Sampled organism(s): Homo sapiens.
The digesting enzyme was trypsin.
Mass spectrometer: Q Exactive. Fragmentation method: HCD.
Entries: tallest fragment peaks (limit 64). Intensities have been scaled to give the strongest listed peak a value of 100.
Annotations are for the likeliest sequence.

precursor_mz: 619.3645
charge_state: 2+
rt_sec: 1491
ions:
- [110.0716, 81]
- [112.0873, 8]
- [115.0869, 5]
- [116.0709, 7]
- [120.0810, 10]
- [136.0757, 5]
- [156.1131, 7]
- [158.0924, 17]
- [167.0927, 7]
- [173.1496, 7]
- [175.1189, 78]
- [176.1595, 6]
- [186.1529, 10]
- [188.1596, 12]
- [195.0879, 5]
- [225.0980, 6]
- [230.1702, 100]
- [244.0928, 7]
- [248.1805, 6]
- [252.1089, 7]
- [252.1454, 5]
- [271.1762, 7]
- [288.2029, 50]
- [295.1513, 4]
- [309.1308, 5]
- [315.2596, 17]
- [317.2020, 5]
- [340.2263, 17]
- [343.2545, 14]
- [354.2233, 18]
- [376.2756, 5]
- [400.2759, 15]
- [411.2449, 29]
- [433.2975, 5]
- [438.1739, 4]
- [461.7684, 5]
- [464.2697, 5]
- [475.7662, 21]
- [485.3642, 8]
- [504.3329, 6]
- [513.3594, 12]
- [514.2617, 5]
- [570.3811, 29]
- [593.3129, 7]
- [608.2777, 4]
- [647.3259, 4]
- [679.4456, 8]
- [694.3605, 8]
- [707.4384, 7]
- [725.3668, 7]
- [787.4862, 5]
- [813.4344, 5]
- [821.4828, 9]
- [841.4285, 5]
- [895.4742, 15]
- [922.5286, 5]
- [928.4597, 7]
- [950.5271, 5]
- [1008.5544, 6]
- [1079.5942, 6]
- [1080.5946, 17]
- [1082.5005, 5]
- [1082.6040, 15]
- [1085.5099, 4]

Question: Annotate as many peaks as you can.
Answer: Imm-H at 110.0716, Imm-R-NH3 at 112.0873, y1-NH3 at 158.0924, int. GH-CO at 167.0927, y1 at 175.1189, int. GH at 195.0879, cleaved tag at 230.1702, int. NQ[Deamidated] at 244.0928, int. HN at 252.1089, y2-NH3 at 271.1762, y2 at 288.2029, int. GHN at 309.1308, a1 at 315.2596, b1 at 343.2545, b5^2+ at 354.2233, b2 at 400.2759, b6^2+ at 411.2449, int. GHNQ[Deamidated] at 438.1739, b7^2+ at 475.7662, a3 at 485.3642, b3 at 513.3594, y4-NH3 at 514.2617, b4 at 570.3811, a5 at 679.4456, b5 at 707.4384, y6 at 725.3668, b6 at 821.4828, y8 at 895.4742, a7 at 922.5286, b7 at 950.5271

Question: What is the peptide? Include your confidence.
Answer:
1) [TMT6plex]-LGLGHNQ[Deamidated]IR	very strong, 99%

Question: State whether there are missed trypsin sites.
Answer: None.

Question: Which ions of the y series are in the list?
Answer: y1, y2, y6 and y8.

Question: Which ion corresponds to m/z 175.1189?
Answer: For m/z 175.1189, the assignment is y1: the last residue (R), charge 1+.